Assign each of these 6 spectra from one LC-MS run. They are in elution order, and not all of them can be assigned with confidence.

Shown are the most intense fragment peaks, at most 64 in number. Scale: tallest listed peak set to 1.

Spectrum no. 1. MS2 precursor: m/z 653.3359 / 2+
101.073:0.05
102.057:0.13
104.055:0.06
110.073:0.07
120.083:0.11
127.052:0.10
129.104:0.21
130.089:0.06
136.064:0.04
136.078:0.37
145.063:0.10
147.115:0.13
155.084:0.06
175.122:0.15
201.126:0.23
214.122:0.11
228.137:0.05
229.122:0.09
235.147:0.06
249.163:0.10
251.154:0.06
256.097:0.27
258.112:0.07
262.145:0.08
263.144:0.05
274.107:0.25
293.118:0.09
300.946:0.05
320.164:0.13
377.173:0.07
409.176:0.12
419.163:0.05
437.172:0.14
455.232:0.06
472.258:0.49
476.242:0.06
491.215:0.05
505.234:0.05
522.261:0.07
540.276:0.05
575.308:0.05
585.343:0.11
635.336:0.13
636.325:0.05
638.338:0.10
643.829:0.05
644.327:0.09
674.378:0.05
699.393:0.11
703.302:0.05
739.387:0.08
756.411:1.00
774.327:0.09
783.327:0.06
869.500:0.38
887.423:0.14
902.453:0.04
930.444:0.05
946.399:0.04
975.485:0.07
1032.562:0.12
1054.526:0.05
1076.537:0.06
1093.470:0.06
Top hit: GSEYIGNIPAER - 99%
Formula: C56H88N16O20; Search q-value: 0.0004; Protein: DUF3173 domain-containing protein (CNY62_07635, A0A1D2LEU8); Location: 62-73
Ions assigned:
175.122,y1+
472.258,y4+
585.343,y5+
699.393,y6+
756.411,y7+
869.500,y8+
1032.562,y9+
145.063,b2+
274.107,b3+
437.172,b4+
455.232,y4-NH3+
739.387,y7-NH3+
127.052,b2-H2O+
256.097,b3-H2O+
419.163,b4-H2O+
409.176,a4+
644.327,precursor-H2O++
228.137,int. NI
293.118,int. EY
102.057,E immonium
136.078,Y immonium

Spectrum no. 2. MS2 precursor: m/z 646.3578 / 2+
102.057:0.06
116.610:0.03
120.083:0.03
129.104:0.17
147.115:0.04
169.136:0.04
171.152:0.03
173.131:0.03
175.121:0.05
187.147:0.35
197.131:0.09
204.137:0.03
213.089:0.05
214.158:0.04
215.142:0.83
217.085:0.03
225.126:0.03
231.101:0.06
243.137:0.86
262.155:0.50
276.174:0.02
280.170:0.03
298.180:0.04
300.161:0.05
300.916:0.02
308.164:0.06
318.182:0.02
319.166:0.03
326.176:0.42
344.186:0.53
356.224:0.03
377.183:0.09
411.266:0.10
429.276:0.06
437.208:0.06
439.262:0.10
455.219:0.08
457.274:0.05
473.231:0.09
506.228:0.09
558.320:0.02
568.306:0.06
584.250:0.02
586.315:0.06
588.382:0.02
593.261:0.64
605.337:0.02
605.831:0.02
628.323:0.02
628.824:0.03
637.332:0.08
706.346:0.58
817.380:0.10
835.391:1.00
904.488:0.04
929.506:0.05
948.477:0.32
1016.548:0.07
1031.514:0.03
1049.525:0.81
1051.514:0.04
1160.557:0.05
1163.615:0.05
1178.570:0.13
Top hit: KFSPEDLQSIK - 80%
Ions assigned:
147.115,y1+
588.382,y5+
929.506,y8+
1016.548,y9+
1163.615,y10+
276.174,b2+
129.104,y1-H2O+
102.057,E immonium
120.083,F immonium
Likely interfering peptide: IETIEISEDSR (2+, m/z 646.33): y1+ 175.121, b2+ 243.137, y2+ 262.155, b3+ 344.186, y3+ 377.183, b4+ 457.274, y4+ 506.228, b5+ 586.315, y5+ 593.261, y6+ 706.346, y7+ 835.391, y8+ 948.477, y9+ 1049.525, y10+ 1178.570

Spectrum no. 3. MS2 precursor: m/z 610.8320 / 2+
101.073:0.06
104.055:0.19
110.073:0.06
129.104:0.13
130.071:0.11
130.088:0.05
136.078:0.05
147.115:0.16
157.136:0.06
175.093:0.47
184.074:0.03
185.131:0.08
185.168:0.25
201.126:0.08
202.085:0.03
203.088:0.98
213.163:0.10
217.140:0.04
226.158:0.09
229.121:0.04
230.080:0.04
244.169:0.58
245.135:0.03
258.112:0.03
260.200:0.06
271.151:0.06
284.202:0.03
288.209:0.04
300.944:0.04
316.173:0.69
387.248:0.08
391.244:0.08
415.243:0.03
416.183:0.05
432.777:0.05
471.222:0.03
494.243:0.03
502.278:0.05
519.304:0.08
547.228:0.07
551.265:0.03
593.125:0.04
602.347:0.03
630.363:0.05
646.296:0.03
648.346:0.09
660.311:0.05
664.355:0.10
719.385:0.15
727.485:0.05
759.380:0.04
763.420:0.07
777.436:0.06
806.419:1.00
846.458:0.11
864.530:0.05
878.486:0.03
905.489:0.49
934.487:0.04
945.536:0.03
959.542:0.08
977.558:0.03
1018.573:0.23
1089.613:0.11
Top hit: MALVSAEQMLK - 99%
Formula: C52H93N13O16S2; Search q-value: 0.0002
Ions assigned:
147.115,y1+
260.200,y2+
391.244,y3+
519.304,y4+
648.346,y5+
719.385,y6+
806.419,y7+
905.489,y8+
1018.573,y9+
1089.613,y10+
203.088,b2+
316.173,b3+
415.243,b4+
502.278,b5+
129.104,y1-H2O+
130.088,y1-NH3+
175.093,a2+
387.248,a4+
157.136,int. AL-CO
185.131,int. AL
185.168,int. LV-CO
213.163,int. LV
217.140,int. ML-CO
245.135,int. ML
258.112,int. EQ
284.202,int. ALV
416.183,int. SAEQ
101.073,Q immonium
104.055,M immonium

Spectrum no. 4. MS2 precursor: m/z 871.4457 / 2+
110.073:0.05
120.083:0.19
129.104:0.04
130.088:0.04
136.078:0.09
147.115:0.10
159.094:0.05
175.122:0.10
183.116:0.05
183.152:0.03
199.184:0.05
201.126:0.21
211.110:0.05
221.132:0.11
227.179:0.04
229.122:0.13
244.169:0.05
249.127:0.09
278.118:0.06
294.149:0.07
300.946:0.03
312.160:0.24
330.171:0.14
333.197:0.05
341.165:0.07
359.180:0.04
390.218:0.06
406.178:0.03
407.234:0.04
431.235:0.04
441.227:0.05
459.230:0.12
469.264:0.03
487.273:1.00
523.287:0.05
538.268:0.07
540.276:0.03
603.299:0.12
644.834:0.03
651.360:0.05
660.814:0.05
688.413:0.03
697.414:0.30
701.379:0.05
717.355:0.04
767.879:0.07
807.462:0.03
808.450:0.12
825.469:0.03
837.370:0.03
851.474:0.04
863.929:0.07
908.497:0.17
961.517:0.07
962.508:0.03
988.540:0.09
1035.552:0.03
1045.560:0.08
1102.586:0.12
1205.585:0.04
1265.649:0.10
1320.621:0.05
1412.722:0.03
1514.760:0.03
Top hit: EVTFYNYQPIPGWK - 99%
Formula: C85H116N18O22; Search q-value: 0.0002
Ions assigned:
147.115,y1+
333.197,y2+
390.218,y3+
487.273,y4+
697.414,y6+
825.469,y7+
988.540,y8+
1102.586,y9+
1265.649,y10+
1412.722,y11+
229.122,b2+
330.171,b3+
129.104,y1-H2O+
130.088,y1-NH3+
469.264,y4-H2O+
808.450,y7-NH3+
211.110,b2-H2O+
312.160,b3-H2O+
459.230,b4-H2O+
201.126,a2+
221.132,int. TF-CO
249.127,int. TF
278.118,int. YN
341.165,int. PGW
406.178,int. NYQ
120.083,F immonium
136.078,Y immonium
159.094,W immonium

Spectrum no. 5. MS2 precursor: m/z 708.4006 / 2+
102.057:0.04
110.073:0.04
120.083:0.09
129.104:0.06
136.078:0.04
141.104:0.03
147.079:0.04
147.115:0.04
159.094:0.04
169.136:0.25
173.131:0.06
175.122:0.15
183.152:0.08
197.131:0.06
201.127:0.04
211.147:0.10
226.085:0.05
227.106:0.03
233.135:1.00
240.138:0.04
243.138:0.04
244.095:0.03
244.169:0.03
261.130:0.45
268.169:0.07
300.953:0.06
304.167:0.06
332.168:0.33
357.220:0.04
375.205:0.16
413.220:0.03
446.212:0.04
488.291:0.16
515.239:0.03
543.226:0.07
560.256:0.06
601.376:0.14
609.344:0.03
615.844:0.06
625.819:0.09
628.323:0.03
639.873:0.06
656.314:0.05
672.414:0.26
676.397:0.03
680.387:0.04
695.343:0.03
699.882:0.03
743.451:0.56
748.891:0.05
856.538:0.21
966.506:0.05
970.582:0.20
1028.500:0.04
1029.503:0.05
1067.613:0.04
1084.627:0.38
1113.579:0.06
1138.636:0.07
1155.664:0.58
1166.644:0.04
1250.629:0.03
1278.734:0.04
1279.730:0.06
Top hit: M(ox)IANNLAALLAER - 99%
Formula: C60H106N18O19S; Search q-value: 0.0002; Protein: HTH cro/C1-type domain-containing protein (BTBSAS_10123, A0A1D2LX34); Location: 1-13
Ions assigned:
175.122,y1+
304.167,y2+
375.205,y3+
488.291,y4+
601.376,y5+
672.414,y6+
743.451,y7+
856.538,y8+
970.582,y9+
1084.627,y10+
1155.664,y11+
261.130,b2+
332.168,b3+
446.212,b4+
560.256,b5+
1138.636,y11-NH3+
197.131,b2-CH4SO+
268.169,b3-CH4SO+
543.226,b5-NH3+
609.344,b6-CH4SO+
656.314,b6-NH3+
680.387,b7-CH4SO+
233.135,a2+
676.397,precursor-CH4SO++
699.882,precursor-NH3++
413.220,int. IANN
102.057,E immonium
Likely interfering peptide: ENGDDVFVHFSAIQSEGFK (3+, m/z 709.34): y1+ 147.115, b2+ 244.095, y6+ 695.343, y9+ 966.506, y10+ 1113.579, y11+ 1250.629

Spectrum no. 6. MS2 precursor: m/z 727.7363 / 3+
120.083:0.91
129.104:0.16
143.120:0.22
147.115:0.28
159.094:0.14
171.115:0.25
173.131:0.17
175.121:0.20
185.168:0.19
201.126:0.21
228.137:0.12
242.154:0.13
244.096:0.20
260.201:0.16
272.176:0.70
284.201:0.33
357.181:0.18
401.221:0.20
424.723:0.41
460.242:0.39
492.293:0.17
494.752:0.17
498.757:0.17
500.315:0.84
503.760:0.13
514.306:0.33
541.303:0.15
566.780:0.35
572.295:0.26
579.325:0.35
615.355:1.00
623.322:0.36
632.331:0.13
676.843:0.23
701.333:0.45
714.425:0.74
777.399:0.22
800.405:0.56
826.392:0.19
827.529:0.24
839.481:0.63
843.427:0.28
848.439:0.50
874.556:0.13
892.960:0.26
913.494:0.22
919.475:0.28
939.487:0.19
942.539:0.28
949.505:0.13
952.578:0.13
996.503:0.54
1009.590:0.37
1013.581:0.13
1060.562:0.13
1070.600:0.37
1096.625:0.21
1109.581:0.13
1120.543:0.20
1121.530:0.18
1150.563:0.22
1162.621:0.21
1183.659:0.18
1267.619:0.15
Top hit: IGLLVMAYGTPYKEEDILR - 90%
Formula: C100H161N23O29S; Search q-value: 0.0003; Protein: Coproporphyrin III ferrochelatase (hemH, A0A2X0R689); Location: 4-22
Ions assigned:
175.121,y1+
1162.621,y9+
843.427,y14++
892.960,y15++
949.505,y16++
171.115,b2+
284.201,b3+
143.120,a2+
Likely interfering peptide: SELHPEINEAFIVEFYSR (3+, m/z 727.37): y4+ 572.295, y5+ 701.333, y6+ 800.405, y7+ 913.494, y8+ 1060.562, b10+ 1120.543, b11+ 1267.619

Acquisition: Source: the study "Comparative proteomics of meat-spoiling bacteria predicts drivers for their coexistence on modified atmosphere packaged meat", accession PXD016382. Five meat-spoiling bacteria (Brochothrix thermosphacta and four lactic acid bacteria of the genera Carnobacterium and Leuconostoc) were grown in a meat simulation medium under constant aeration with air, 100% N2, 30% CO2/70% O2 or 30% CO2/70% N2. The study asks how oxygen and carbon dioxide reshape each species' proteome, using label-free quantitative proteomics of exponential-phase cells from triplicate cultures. Experimental condition: material: bacterial cells; medium: meat simulation medium; time: exponential growth phase. Enzyme used for proteolysis: trypsin. Mass spectrometer Q Exactive HF-X, fragmentation HCD.